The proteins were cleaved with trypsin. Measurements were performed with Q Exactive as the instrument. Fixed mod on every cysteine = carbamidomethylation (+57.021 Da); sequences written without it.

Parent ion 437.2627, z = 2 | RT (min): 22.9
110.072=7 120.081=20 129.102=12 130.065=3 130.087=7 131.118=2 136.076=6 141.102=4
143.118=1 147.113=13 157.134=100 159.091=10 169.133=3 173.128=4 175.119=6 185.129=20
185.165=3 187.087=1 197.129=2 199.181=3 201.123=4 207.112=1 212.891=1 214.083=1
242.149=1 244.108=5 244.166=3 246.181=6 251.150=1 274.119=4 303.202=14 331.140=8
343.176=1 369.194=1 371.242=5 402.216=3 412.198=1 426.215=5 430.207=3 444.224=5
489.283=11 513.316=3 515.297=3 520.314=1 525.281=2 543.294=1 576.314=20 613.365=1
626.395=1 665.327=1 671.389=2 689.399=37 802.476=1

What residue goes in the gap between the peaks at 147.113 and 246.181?
The residue matching the gap of 99.068 is valine (V), residue mass 99.068.

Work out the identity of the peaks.
y_1 +K 147.11, y_2 +V 246.18, y_3 +G 303.20, y_4 +W 489.28, y_5 +S 576.31, y_6 +L 689.40, y_7 +I 802.48, b_2 +AI 185.13, y_1-18 129.10, y_1-17 130.09, y_6-18 671.39, a_2 157.13, int. LS-28 173.13, int. LS 201.12, int. WG 244.11, int. SW 274.12, int. SWG 331.14, int. WGV 343.18, int. SWGV 430.21, int. LSWG 444.22, imm. W 159.09

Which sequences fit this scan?
AILSWGVK (confidence 99%)

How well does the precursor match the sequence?
Calc. m/z 437.2633, error -1.3 ppm.

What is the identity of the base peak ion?
Peak at m/z 157.134, assigned a_2: the first 2 residues (AI), charge 1+, minus CO.

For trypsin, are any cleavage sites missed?
No site was missed.